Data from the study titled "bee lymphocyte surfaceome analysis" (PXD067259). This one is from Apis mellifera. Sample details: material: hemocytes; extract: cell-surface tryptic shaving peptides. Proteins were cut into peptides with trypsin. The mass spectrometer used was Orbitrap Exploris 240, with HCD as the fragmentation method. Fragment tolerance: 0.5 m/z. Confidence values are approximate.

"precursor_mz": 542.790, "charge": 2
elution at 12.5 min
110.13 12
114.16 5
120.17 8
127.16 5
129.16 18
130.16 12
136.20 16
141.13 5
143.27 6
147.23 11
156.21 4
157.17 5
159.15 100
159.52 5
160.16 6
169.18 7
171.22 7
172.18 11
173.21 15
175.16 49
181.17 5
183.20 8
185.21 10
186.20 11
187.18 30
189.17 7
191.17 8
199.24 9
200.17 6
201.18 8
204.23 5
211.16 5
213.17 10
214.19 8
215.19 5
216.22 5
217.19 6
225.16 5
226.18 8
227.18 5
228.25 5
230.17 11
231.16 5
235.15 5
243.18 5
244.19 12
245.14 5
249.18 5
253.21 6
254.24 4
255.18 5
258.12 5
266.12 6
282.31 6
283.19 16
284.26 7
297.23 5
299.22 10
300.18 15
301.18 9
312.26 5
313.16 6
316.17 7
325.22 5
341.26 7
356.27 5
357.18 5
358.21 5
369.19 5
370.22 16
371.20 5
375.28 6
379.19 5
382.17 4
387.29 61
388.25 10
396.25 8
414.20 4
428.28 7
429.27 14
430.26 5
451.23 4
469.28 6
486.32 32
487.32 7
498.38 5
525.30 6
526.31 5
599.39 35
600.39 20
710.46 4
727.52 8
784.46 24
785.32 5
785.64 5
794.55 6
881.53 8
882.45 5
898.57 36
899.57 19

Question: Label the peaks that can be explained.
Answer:
157.17  y1-H2O
159.15  a2
169.18  b2-H2O
175.16  y1
187.18  b2
283.19  b3-H2O
300.18  y5++
301.18  b3
341.26  b4-NH3
358.21  b4
370.22  y3-NH3
371.20  y3-NH3 iso1
387.29  y3
388.25  y3 iso1
486.32  y4 or b5
599.39  y5
710.46  y6-NH3
727.52  y6
784.46  y7
785.32  y7 iso1
881.53  y8-NH3
882.45  y8-NH3 iso1
898.57  y8
899.57  y8 iso1

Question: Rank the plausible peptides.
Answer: SVNGQLVPDR
ID confidence: high, 99%

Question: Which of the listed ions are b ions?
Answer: b2, b3 and b4.

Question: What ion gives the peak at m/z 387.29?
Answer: m/z 387.29 is due to y3, that is, the last 3 residues (PDR), charge 1+.